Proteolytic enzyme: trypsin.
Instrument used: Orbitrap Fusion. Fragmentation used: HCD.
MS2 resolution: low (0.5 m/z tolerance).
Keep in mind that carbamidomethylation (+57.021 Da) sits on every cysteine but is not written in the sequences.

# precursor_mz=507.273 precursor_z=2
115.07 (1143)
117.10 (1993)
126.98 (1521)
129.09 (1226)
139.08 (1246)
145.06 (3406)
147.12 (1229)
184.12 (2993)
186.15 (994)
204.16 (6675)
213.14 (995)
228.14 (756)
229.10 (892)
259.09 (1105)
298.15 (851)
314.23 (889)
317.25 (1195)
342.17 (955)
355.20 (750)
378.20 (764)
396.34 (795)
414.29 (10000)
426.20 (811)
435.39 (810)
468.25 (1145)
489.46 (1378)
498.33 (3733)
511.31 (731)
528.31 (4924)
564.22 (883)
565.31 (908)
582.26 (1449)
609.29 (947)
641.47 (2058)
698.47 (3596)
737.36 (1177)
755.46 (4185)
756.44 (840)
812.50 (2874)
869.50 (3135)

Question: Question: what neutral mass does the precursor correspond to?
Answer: M = (m/z − 1.00728) × 2 = 1012.531 Da.

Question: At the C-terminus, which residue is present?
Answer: Lysine, written K.

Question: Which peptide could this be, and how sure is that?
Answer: GSGGGGLNPLGK
Confidence in the match: near certain, 99%
Could also be: none

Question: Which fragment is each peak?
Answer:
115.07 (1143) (?)
117.10 (1993) (a_2)
126.98 (1521) (b_2-H2O)
129.09 (1226) (y_1-H2O)
139.08 (1246) (?)
145.06 (3406) (b_2)
147.12 (1229) (y_1)
184.12 (2993) (b_3-H2O)
186.15 (994) (y_2-H2O)
204.16 (6675) (y_2)
213.14 (995) (?)
228.14 (756) (?)
229.10 (892) (?)
259.09 (1105) (b_4)
298.15 (851) (b_5-H2O)
314.23 (889) (?)
317.25 (1195) (y_3)
342.17 (955) (?)
355.20 (750) (b_6-H2O)
378.20 (764) (y_8(2+))
396.34 (795) (y_4-H2O)
414.29 (10000) (y_4)
426.20 (811) (?)
435.39 (810) (y_10(2+))
468.25 (1145) (b_7-H2O)
489.46 (1378) (?)
498.33 (3733) (prec-H2O(2+))
511.31 (731) (y_5-NH3)
528.31 (4924) (y_5)
564.22 (883) (?)
565.31 (908) (?)
582.26 (1449) (b_8-H2O)
609.29 (947) (?)
641.47 (2058) (y_6)
698.47 (3596) (y_7)
737.36 (1177) (?)
755.46 (4185) (y_8)
756.44 (840) (y_8 iso1)
812.50 (2874) (y_9)
869.50 (3135) (y_10)

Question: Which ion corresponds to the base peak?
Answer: It is y_4 at m/z 414.29: the last 4 residues (PLGK), charge 1+.

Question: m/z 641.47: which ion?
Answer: m/z 641.47 is y_6: the last 6 residues (LNPLGK), charge 1+.

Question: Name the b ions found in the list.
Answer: b2 and b4.

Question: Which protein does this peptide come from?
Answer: Translocation and assembly module TamB C-terminal domain-containing protein (NS258_05840, A0A147JAN9, Sphingomonas sanguinis), residues 1318 to 1329 (not unique: other genes encoding it, 4).